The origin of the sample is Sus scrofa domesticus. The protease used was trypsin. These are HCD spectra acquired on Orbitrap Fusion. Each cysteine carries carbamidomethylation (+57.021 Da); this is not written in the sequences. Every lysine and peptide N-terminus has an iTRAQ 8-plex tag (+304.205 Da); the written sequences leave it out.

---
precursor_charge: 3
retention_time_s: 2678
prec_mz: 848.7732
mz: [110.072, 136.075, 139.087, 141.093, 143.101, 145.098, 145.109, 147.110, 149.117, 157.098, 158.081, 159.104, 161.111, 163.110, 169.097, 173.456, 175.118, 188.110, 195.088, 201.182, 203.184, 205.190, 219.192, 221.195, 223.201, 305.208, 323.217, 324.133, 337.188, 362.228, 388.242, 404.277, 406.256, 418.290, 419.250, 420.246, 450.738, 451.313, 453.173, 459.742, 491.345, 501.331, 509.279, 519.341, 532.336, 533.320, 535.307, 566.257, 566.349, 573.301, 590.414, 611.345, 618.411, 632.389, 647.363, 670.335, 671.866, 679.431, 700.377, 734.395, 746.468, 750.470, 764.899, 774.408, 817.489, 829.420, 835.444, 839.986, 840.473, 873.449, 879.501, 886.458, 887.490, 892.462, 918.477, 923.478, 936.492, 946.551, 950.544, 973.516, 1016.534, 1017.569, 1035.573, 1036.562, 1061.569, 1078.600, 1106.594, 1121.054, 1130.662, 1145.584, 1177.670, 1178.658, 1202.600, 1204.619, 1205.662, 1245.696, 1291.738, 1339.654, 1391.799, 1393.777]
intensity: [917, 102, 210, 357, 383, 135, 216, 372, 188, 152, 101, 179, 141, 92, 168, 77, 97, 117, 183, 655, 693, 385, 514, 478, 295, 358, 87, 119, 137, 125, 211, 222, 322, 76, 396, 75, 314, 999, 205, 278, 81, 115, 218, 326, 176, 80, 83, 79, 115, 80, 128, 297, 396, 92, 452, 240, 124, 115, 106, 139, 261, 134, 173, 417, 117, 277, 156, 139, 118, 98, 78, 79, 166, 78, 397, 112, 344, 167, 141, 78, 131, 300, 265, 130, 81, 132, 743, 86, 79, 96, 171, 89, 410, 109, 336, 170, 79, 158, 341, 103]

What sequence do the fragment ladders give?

Precursor m/z 848.7732, charge 3+, neutral mass 2543.298 Da.

y series read C-terminus first; origin at water plus a proton (19.018):
y1 451.313: +432.295 = K(+304.21)
y2 611.345: +160.032 = C(+57.02)
y3 774.408: +163.063 = Y
y4 887.490: +113.082 = L/I
y5 1016.534: +129.044 = E
y6 1145.584: +129.050 = E
y7 1202.600: +57.016 = G
y8 1339.654: +137.054 = H
Gap between the last y ion and the whole peptide (MH+): 1204.65 = unidentified residues

b series, N-terminal end first, starting from the mass of a proton (1.007):
b1 419.250: +418.243 = N with the terminal +304.21
b2 532.336: +113.086 = L/I
b3 647.363: +115.027 = D
b4 734.395: +87.032 = S
b5 835.444: +101.049 = T
b6 936.492: +101.048 = T
b7 1035.573: +99.081 = V
b8 1106.594: +71.021 = A
b9 1205.662: +99.068 = V

The peptide that matches is NLDSTTVAVHGEEIYCK, with a calculated mass of 2543.315 Da. Caveat: nothing in these steps tells L from I.

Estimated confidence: 99%
What each peak is: H immonium 110.072, Y immonium 136.075, b_1 419.250, y_1 451.313, int HGEE 453.173, b_2 532.336, y_6^2 573.301, y_2 611.345, b_3 647.363, y_8^2 670.335, b_10^2 671.866, b_11^2 700.377, b_4 734.395, b_12^2 764.899, y_3 774.408, b_13^2 829.420, b_5 835.444, y_4 887.490, b_6-H2O 918.477, b_6 936.492, y_5 1016.534, b_7 1035.573, a_8 1078.600, b_8 1106.594, y_6 1145.584, a_9 1177.670, y_7 1202.600, b_9 1205.662, y_8 1339.654